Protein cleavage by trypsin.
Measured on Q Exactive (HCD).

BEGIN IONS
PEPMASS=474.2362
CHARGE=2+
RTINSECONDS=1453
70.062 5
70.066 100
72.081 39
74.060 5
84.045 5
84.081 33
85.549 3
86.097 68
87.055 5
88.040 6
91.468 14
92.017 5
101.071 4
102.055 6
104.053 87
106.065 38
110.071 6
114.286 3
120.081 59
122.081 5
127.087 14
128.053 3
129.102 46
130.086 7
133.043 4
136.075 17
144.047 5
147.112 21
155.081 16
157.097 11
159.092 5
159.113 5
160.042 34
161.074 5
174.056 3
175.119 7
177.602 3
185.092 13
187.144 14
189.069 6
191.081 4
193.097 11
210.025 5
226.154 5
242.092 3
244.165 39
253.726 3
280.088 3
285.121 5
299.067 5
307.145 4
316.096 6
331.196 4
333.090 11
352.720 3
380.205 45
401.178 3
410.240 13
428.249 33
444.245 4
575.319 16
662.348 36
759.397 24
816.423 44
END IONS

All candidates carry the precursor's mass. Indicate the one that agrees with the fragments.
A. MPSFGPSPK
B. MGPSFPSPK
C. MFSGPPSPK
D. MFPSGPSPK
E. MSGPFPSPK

Option B: MGPSFPSPK. Matches (b and y ions) = 5 for A, 10 for B, 5 for C, 5 for D and 6 for E.

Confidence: high
What each peak is:
m/z 70.07: imm P
m/z 84.08: imm K-NH3
m/z 104.05: imm M
m/z 120.08: imm F
m/z 127.09: int(GP-CO)
m/z 129.10: y1-H2O
m/z 130.09: y1-NH3
m/z 147.11: y1
m/z 155.08: int(GP)
m/z 157.10: int(PS-CO)
m/z 161.07: a2
m/z 185.09: int(PS)
m/z 189.07: b2
m/z 226.15: y2-H2O
m/z 244.17: y2
m/z 331.20: y3
m/z 380.21: y7²⁺
m/z 410.24: y4-H2O
m/z 428.25: y4
m/z 575.32: y5
m/z 662.35: y6
m/z 759.40: y7
m/z 816.42: y8